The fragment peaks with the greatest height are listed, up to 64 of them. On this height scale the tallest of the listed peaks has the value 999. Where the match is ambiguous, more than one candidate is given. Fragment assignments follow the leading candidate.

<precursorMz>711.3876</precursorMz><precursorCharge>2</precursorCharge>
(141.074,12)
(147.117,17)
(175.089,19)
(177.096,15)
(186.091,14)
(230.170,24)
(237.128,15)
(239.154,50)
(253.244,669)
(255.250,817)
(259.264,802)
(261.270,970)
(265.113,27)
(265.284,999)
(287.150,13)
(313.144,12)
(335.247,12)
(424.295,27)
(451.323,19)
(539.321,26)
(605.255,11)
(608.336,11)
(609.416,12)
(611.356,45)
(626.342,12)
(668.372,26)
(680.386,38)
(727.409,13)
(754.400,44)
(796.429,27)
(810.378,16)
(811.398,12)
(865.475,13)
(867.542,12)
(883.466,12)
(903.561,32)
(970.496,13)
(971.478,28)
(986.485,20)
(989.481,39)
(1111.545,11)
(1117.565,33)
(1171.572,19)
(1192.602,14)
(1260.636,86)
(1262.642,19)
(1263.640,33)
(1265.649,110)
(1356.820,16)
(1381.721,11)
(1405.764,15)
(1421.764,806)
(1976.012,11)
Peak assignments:
- 451.32: y1 +K[TMTpro]
- 611.36: y2 +C[Carbamidomethyl]
- 668.37: y3 +G
- 796.43: y4 +Q
- 883.47: y5 +S
- 970.50: y6 +S
- 539.32: b2 +[TMTpro]-FS
- 626.34: b3 +S
- 754.40: b4 +Q
- 608.34: b3-H2O
- 424.30: a1
- 1421.76: prec
Candidates, best first:
#1 [TMTpro]-FSSQGC[Carbamidomethyl]K[TMTpro]	high, 90%
PTMs: a TMTpro tag on the N-terminus, carbamidomethylation on C6 and a TMTpro tag on K7
Chemical formula: C49[13C]14H102N12[15N]4O18S
Calculated mass: 1420.7630 Da
Share of listed intensity explained: 17%
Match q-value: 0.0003
Neutral mass: 1420.761 Da

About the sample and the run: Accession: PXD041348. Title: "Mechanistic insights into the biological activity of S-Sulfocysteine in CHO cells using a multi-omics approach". The specimen is from Cricetulus griseus. Sample conditions: run type: fraction series; strain: CHO-K1 GS; material: cells; extract: tryptic peptides, high pH reversed-phase fraction; fraction: fraction 3. Cleaved with trypsin. Acquired on timsTOF Pro.